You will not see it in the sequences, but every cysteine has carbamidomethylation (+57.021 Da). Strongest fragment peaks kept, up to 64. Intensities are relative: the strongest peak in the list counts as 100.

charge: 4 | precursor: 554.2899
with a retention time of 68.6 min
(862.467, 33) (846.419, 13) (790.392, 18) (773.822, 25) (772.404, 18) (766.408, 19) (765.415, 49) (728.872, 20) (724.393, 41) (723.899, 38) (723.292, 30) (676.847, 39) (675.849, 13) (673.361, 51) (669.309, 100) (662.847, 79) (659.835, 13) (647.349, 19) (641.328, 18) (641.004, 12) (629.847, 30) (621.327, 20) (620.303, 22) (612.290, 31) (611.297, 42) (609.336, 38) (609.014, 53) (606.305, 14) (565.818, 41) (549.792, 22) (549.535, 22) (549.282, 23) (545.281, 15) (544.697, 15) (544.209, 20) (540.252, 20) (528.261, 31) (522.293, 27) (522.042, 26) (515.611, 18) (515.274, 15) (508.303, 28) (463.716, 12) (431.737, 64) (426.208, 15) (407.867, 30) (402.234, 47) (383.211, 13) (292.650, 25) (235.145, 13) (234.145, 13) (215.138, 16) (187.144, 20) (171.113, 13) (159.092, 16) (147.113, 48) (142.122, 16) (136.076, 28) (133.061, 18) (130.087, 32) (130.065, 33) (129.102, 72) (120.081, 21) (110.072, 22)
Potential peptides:
1. QRRFSDHAGPSIPPAVSYTK: 0.90
PTMs: none
Precursor error: -1.6 ppm
Share of listed intensity explained: 31%
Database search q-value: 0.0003
Protein's organism: Homo sapiens
Neutral mass: 2213.130 Da
Residues the ladder does not order: Q1-D6, H7-G9, P10-S11, P14-T19
Labelled peaks:
ion	m/z
immonium H	110.072
immonium F	120.081
y1-H2O	129.102
y1-NH3	130.087
immonium Y	136.076
y1	147.113
y7(2+)	383.211
y8(2+)	431.737
b9(2+)	528.261
precursor-H2O(4+)	549.792
b11-H2O(2+)	611.297
b11(2+)	620.303
b12(2+)	676.847
y7	765.415
b6	790.392
y8	862.467

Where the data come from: The sample was prepared from Homo sapiens. The digestion used trypsin. Fragmentation = HCD.